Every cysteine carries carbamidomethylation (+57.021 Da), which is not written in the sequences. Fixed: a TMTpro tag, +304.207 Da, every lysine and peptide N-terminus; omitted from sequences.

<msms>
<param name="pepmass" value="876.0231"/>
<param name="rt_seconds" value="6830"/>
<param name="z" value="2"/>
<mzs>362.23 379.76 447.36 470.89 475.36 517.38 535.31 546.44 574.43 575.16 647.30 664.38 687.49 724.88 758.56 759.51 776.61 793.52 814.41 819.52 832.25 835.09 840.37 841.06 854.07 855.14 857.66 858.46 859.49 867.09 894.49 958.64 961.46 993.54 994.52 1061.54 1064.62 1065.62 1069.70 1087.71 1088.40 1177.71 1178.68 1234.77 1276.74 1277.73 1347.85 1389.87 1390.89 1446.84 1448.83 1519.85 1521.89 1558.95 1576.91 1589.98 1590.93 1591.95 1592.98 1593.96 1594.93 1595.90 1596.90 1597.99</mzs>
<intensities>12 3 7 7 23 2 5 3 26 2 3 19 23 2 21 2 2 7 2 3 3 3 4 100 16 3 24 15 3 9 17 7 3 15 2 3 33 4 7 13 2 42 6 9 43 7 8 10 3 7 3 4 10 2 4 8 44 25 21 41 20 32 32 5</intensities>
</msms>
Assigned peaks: 1276.74 -> y11 | 1177.71 -> y10 | 1064.62 -> y9 | 574.43 -> b3 | 857.66 -> b6 | 687.49 -> b4 | 475.36 -> b2 | 758.56 -> b5 | 664.38 -> y5 | 894.49 -> y7 | 993.54 -> y8 | 1087.71 -> b8 | 362.23 -> b1 | 1389.87 -> y12 | 1234.77 -> b9 | 867.09 -> p-18(2+) | 1347.85 -> b10 | 1277.73 -> y11 13C | 958.64 -> b7 | 1069.70 -> b8-18 | 447.36 -> a2 | 793.52 -> y6 | 1178.68 -> y10 13C | 1065.62 -> y9 13C | 1576.91 -> b12 | 1448.83 -> b11 | 546.44 -> a3 | 647.30 -> y5-17 | 1390.89 -> y12 13C | 994.52 -> y8 13C | 1558.95 -> b12-18 | 517.38 -> y4 | 759.51 -> b5 13C
Possible peptides:
1) GIVLAVTEFLTQR [99%]
Formula: C74[13C]7H136N18[15N]2O22
Calculated mass: 1750.0314 Da
Cleavages seen: 12 of 12
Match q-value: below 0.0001
Organism: Streptomyces formicae

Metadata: The material is from Streptomyces formicae. Sample conditions: material: whole-cell biomass; medium: SFM agar; time: 5 days growth. The digestion used trypsin. Precursors were fragmented using CID; instrument: Orbitrap Eclipse. Fragment m/z values are accurate only to about 0.5.